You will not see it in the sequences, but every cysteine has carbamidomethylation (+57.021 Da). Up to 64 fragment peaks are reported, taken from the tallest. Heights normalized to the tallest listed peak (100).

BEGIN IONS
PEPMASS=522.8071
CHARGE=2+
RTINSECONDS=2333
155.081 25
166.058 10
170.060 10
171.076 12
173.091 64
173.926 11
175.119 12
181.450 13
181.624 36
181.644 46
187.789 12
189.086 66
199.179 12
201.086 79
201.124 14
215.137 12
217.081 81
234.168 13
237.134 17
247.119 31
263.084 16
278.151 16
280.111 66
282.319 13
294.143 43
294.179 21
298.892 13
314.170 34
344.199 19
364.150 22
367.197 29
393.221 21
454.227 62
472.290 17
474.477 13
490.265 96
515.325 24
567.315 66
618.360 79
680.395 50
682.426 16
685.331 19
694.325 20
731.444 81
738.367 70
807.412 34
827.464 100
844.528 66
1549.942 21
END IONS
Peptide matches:
- AEILKPVFQ, 0.99
Precursor error: -1.8 ppm
Share of listed intensity explained: 34%
Organism: Saccharomyces cerevisiae
Observed mass: 1043.600 Da
Order not shown by the fragments: A1-E2, P6-V7, F8-Q9
Assignments:
- 173.091: a2
- 201.086: b2
- 294.143: y2
- 314.170: b3
- 344.199: int. PVF
- 472.290: int. KPVF
- 490.265: y4
- 618.360: y5
- 731.444: y6
- 844.528: y7

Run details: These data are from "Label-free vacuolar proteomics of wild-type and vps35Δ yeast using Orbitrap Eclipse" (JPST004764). The sample under study is from Saccharomyces cerevisiae. The sample: strain: BY4741; material: isolated vacuoles; genotype: wild type; time: stationary phase. Enzyme: trypsin. Which instrument and fragmentation? Orbitrap Eclipse and HCD.